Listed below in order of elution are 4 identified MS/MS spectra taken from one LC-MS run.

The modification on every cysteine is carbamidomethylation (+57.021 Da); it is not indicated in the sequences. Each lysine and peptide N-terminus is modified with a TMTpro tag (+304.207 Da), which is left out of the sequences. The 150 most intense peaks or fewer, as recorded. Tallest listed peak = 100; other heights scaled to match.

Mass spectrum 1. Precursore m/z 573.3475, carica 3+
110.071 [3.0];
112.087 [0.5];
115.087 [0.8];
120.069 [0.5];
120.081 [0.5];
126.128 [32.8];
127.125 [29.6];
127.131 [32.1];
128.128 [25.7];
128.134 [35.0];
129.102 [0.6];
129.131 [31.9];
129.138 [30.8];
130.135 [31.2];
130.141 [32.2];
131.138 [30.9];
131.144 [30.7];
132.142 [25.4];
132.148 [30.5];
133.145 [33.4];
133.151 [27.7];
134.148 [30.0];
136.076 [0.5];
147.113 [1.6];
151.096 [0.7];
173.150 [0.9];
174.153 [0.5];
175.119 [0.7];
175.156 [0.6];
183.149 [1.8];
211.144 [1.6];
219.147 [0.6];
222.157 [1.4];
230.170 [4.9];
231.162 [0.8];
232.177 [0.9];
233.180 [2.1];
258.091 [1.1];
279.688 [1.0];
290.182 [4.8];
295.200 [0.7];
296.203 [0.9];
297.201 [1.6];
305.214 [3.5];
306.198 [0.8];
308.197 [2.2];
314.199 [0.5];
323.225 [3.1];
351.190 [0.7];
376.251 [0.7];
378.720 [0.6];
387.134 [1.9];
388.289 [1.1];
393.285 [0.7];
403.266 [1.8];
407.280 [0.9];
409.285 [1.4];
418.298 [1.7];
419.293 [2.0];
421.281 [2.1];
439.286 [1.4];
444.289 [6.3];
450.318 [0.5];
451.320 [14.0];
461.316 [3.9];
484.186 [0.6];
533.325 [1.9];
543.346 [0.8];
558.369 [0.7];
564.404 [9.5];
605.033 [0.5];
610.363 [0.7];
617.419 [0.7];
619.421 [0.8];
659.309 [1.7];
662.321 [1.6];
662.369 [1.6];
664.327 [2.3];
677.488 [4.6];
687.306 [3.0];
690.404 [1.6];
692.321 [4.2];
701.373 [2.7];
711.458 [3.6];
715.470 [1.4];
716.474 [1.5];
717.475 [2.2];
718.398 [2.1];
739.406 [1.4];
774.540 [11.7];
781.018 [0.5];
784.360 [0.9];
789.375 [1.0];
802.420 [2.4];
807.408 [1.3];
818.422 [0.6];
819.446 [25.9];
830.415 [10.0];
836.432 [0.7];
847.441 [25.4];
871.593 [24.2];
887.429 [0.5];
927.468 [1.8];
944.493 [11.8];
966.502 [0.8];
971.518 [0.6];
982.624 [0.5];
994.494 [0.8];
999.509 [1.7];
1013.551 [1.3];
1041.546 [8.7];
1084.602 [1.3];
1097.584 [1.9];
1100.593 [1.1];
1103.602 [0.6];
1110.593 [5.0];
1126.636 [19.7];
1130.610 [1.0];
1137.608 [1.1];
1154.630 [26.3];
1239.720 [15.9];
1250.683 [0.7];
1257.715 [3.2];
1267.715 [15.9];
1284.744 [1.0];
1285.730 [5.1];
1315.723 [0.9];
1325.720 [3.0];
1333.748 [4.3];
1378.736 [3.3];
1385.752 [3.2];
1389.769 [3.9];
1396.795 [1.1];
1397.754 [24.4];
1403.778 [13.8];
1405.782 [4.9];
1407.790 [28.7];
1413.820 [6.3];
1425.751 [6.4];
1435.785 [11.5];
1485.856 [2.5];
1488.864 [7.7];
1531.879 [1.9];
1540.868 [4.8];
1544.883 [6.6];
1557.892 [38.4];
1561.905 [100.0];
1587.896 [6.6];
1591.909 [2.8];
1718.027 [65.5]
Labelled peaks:
y1 451.320
y2 564.404
y3 677.488
y4 774.540
y5 871.593
y8 1257.715
b1 461.316
b1++ 231.162
b2 558.369
b2++ 279.688
b3 718.398
b4 847.441
b5 944.493
b6 1041.546
b7 1154.630
b8 1267.715
y6-H2O 982.624
b3-NH3 701.373
b3-NH3++ 351.190
b4-NH3 830.415
b5-NH3 927.468
b7-NH3 1137.608
b8-NH3 1250.683
a3 690.404
a4 819.446
a6 1013.551
a7 1126.636
a8 1239.720
precursor 1718.027
internal PPL 308.197
internal PCE 387.134
internal PPLI 421.281
internal PCEP 484.186
imm. R-NH3 112.087
tag ion 305.214
reporter ion 126.128
reporter ion 127.125
reporter ion 127.131
reporter ion 128.128
reporter ion 128.134
reporter ion 129.131
reporter ion 129.138
reporter ion 130.135
reporter ion 130.141
reporter ion 131.138
reporter ion 131.144
reporter ion 132.142
reporter ion 132.148
reporter ion 133.145
reporter ion 133.151
reporter ion 134.148
Best candidate: RPCEPPLIK
Confidence in the match: 99%
Other possibilities: none
Chemical formula: C65[13C]14H134N16[15N]4O19S
Backbone bonds with an ion: 8 of 8
Order not fixed by the main ion series: none

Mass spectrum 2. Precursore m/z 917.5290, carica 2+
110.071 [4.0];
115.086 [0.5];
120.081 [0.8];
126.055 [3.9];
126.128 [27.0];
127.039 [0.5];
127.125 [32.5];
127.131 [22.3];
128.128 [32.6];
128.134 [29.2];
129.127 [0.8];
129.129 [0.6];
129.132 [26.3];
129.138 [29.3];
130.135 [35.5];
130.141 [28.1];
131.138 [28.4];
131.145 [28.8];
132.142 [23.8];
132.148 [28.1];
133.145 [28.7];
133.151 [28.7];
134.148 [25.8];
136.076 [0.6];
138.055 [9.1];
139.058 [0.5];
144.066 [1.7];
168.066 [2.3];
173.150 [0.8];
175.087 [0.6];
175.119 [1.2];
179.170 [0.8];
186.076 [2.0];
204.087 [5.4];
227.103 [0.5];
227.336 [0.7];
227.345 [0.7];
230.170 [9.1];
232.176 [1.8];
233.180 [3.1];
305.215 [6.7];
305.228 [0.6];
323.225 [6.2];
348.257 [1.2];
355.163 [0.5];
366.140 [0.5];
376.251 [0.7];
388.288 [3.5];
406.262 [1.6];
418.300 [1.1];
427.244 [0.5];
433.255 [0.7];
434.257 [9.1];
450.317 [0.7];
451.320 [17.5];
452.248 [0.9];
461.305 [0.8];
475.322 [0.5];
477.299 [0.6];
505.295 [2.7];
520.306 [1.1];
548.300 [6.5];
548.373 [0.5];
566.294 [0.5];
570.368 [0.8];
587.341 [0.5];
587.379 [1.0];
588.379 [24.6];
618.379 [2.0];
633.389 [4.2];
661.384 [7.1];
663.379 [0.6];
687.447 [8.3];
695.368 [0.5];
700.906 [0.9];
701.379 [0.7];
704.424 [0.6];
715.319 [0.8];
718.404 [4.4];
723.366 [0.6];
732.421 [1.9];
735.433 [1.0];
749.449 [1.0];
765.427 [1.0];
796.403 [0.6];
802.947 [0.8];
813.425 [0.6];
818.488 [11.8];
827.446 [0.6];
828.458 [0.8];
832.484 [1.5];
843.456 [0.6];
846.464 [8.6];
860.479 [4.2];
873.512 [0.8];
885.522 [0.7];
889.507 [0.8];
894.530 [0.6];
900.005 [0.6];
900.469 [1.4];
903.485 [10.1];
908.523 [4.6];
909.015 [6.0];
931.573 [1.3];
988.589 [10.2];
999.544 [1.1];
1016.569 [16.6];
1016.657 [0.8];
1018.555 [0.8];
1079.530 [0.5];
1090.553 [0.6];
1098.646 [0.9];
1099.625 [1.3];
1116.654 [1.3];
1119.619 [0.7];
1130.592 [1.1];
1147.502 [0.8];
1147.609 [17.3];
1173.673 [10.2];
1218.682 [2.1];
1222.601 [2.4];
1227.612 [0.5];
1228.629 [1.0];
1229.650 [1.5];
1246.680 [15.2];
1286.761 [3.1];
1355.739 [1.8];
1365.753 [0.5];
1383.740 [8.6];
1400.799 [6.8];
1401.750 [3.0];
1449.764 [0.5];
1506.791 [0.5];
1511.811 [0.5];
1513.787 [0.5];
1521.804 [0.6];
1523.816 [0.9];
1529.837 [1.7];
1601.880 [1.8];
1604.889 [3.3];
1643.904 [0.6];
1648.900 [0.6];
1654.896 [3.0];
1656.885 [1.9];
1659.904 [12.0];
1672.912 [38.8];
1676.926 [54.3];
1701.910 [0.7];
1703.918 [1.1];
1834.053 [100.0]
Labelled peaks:
y1 451.320
y2 588.379
y3 687.447
y4 818.488
y5 931.573
y6 988.589
y7 1116.654
y8 1173.673
y8++ 587.341
y9 1286.761
y10 1400.799
y10++ 700.906
b1 434.257
b2 548.300
b3 661.384
b4 718.404
b5 846.464
b6 903.485
b7 1016.569
b8 1147.609
b9 1246.680
b10 1383.740
y2-H2O 570.368
y7-NH3 1099.625
b4-NH3 701.379
b5-H2O 828.458
b7-NH3 999.544
b8-NH3 1130.592
b9-NH3 1229.650
a1 406.262
a2 520.306
a3 633.389
a8 1119.619
a9 1218.682
a10 1355.739
precursor-H2O++ 908.523
precursor-NH3++ 909.015
precursor 1834.053
imm. H 110.071
tag ion 305.215
reporter ion 126.128
reporter ion 127.125
reporter ion 127.131
reporter ion 128.128
reporter ion 128.134
reporter ion 129.127
reporter ion 129.129
reporter ion 129.132
reporter ion 129.138
reporter ion 130.135
reporter ion 130.141
reporter ion 131.138
reporter ion 131.145
reporter ion 132.142
reporter ion 132.148
reporter ion 133.145
reporter ion 133.151
reporter ion 134.148
Best candidate: ENLGQGIMVHK
Confidence in the match: 99%
Other possibilities: none
Chemical formula: C68[13C]14H138N18[15N]4O22S
Backbone bonds with an ion: 10 of 10
Order not fixed by the main ion series: none

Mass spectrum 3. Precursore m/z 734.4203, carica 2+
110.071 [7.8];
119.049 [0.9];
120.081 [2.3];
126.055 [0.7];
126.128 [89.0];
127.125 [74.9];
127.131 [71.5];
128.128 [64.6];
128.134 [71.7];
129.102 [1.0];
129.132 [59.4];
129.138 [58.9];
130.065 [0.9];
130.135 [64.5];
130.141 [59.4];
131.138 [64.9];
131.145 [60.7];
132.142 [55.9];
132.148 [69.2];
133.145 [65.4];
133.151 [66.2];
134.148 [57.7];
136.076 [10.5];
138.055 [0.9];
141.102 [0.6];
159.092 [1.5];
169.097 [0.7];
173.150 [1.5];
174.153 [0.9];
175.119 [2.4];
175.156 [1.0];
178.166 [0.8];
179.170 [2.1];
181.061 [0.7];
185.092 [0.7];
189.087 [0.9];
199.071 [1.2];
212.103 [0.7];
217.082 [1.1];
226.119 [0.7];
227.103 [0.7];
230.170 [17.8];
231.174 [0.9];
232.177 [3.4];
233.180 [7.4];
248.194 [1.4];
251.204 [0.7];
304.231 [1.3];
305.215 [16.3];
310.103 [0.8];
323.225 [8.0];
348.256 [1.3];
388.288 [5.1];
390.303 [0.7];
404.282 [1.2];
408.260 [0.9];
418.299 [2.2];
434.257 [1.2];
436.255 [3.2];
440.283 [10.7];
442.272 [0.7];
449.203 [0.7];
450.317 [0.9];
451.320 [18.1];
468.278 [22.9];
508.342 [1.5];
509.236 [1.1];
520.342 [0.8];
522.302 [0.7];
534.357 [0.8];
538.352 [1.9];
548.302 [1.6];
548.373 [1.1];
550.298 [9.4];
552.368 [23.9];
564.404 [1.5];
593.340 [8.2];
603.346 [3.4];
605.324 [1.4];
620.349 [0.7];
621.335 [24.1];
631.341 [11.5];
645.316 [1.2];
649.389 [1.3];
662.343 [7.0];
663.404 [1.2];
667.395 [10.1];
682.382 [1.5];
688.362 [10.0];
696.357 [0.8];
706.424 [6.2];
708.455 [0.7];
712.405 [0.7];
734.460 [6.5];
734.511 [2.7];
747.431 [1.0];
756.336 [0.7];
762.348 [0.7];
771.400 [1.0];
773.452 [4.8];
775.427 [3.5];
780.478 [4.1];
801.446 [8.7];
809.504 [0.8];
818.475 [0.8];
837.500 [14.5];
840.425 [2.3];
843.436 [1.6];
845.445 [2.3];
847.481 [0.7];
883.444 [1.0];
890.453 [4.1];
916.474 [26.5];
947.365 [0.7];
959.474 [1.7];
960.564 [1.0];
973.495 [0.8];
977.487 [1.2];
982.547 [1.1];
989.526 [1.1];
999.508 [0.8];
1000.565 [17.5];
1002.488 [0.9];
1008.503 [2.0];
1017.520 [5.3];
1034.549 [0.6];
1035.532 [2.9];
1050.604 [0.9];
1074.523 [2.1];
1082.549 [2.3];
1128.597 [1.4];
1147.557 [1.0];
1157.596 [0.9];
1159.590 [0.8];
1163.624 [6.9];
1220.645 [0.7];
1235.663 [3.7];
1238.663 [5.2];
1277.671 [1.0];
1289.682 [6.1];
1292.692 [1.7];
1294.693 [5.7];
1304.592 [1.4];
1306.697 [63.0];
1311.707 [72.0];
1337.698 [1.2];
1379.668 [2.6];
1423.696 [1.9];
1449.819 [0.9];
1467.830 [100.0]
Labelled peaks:
y1 451.320
y2 552.368
y3 667.395
y4 780.478
y5 837.500
y6 1000.565
b1 468.278
b2 631.341
b3 688.362
b4 801.446
b5 916.474
b6 1017.520
y2-H2O 534.357
y3-H2O 649.389
y6-H2O 982.547
b6-H2O 999.508
a1 440.283
a2 603.346
a4 773.452
a6 989.526
precursor 1467.830
internal YGLD 449.203
imm. Y 136.076
tag ion 305.215
reporter ion 126.128
reporter ion 127.125
reporter ion 127.131
reporter ion 128.128
reporter ion 128.134
reporter ion 129.132
reporter ion 129.138
reporter ion 130.135
reporter ion 130.141
reporter ion 131.138
reporter ion 131.145
reporter ion 132.142
reporter ion 132.148
reporter ion 133.145
reporter ion 133.151
reporter ion 134.148
Best candidate: YYGLDTK
Confidence in the match: 99%
Other possibilities: none
Chemical formula: C56[13C]14H108N10[15N]4O19
Backbone bonds with an ion: 6 of 6
Order not fixed by the main ion series: none

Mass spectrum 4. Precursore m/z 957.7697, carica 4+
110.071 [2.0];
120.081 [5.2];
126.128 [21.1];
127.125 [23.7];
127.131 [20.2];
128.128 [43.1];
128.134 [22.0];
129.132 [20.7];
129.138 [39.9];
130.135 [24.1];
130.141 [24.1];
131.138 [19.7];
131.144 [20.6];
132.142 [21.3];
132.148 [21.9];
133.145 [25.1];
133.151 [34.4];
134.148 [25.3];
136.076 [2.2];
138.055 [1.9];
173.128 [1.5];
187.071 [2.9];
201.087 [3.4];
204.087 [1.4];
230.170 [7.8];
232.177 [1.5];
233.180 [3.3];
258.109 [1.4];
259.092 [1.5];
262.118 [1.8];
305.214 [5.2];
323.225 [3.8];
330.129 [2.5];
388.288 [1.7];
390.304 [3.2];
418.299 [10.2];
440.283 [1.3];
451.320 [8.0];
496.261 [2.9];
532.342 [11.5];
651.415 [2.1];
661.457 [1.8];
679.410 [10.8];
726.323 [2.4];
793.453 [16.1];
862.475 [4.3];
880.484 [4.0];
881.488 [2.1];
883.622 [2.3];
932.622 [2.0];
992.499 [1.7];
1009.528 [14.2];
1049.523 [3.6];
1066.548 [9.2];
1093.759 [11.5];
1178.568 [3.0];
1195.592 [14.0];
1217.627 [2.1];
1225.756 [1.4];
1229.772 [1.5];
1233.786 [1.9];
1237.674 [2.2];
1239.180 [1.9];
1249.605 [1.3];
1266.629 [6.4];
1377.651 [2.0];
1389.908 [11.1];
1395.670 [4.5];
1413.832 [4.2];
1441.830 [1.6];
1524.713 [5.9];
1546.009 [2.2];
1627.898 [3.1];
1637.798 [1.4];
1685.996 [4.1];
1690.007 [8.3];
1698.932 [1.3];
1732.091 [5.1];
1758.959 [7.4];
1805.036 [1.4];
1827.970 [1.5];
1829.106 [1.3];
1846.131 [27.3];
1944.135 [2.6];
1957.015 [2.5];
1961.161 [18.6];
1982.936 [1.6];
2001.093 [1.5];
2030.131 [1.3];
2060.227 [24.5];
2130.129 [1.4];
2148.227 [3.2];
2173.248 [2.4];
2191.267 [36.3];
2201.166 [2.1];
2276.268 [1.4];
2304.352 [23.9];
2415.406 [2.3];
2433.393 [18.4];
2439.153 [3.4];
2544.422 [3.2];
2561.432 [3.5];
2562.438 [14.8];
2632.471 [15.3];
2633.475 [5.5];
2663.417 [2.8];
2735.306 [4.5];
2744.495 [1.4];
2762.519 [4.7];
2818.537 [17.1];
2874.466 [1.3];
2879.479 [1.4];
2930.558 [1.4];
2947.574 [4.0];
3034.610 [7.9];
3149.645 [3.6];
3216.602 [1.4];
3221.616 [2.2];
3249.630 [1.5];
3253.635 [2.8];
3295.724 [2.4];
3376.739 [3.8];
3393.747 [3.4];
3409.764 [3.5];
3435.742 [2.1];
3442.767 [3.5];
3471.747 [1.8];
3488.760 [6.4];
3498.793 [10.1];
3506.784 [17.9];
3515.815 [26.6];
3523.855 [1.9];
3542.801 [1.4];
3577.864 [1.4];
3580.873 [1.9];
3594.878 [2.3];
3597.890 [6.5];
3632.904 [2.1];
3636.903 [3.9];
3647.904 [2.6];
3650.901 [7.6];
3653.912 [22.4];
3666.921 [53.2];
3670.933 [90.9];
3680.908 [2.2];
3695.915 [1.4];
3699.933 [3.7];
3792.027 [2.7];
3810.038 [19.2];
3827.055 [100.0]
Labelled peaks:
y1 451.320
y3 661.457
y9 1413.832
y12 1758.959
y14 2001.093
y15 2130.129
b5 1225.756
b7 1441.830
b9 1627.898
b10 1698.932
b11 1827.970
b12 1957.015
b14 2201.166
imm. F 120.081
tag ion 305.214
reporter ion 126.128
reporter ion 127.125
reporter ion 127.131
reporter ion 128.128
reporter ion 128.134
reporter ion 129.132
reporter ion 129.138
reporter ion 130.135
reporter ion 130.141
reporter ion 131.138
reporter ion 131.144
reporter ion 132.142
reporter ion 132.148
reporter ion 133.145
reporter ion 133.151
reporter ion 134.148
Best candidate: KLNFNSEGEAEELMVDNWRPAQPLK
Confidence in the match: 85%
Other possibilities: none
Chemical formula: C152[13C]21H274N38[15N]6O50S
Backbone bonds with an ion: 11 of 24
Order not fixed by the main ion series: K1-N5, S6-E7, G8-E9, V15-D16, N17-Q22, P23-L24

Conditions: The sample under study is from Rattus norvegicus. Experimental condition: material: hippocampus; time: young adult (8 weeks old at start); tmt mix: ethanol gavage and water gavage rats; fraction: 7. The digestion used trypsin. These spectra were measured on Q Exactive HF.